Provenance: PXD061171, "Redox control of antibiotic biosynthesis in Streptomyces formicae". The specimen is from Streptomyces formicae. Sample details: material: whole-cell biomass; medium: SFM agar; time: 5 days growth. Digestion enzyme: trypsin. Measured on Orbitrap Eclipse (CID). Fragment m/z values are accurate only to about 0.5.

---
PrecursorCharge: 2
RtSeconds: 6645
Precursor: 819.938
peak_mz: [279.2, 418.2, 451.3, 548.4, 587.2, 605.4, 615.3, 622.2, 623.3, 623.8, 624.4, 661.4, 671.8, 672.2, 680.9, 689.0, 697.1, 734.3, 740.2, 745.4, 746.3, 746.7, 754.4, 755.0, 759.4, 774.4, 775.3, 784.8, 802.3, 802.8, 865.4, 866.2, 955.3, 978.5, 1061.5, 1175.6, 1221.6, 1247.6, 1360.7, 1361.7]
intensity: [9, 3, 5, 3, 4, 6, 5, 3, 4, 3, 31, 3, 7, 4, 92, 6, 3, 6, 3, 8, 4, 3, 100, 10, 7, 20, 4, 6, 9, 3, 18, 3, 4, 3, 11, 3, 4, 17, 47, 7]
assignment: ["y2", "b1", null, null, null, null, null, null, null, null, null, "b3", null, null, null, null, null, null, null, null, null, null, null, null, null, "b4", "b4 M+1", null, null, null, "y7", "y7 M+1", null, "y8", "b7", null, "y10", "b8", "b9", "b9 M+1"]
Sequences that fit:
* [TMTpro]-INEIDGDWLFL [0.99]
Formula: C71[13C]7H116N14[15N]2O22 | Monoisotopic mass: 1637.8626 Da | Explained intensity: 30% | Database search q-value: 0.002 | Specificity: one end was not made by the enzyme | Order taken from the database: N2-E3, D5-D7, F10-L11